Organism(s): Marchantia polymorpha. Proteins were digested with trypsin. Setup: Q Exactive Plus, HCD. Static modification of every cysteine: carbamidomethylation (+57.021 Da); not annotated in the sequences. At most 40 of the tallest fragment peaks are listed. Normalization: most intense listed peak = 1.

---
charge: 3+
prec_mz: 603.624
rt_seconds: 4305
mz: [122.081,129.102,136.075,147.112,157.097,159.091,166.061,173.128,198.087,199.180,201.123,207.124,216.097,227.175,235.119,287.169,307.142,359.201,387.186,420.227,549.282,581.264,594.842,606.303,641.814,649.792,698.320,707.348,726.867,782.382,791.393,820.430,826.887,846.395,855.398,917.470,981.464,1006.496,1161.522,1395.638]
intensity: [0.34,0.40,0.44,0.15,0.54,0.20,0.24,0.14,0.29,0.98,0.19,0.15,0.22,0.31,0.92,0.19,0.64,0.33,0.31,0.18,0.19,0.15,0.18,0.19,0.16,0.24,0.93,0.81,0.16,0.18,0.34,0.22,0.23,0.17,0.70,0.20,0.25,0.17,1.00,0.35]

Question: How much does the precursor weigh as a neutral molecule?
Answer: By the relation M = (m/z − 1.00728) × 3, M is 1807.850 Da.

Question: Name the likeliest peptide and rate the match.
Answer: VGSAVPHPDDDIWICK 99%

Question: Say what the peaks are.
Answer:
m/z 147.112: y1
m/z 307.142: y2
m/z 420.227: y3
m/z 606.303: y4
m/z 1161.522: y9
m/z 581.264: y9(2+)
m/z 649.792: y10(2+)
m/z 1395.638: y11
m/z 698.320: y11(2+)
m/z 826.887: y14(2+)
m/z 855.398: y15(2+)
m/z 157.097: b2
m/z 846.395: y15-H2O(2+)
m/z 129.102: a2
m/z 198.087: internal GSA-H2O
m/z 207.124: internal PH-CO
m/z 216.097: internal GSA
m/z 235.119: internal PH
m/z 159.091: W immonium

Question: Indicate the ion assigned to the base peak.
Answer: That peak, m/z 1161.522, is y9: the last 9 residues (PDDDIWICK), charge 1+.

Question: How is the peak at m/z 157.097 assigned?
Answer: The peak at m/z 157.097 is assigned to b2, which represents the first 2 residues (VG), charge 1+.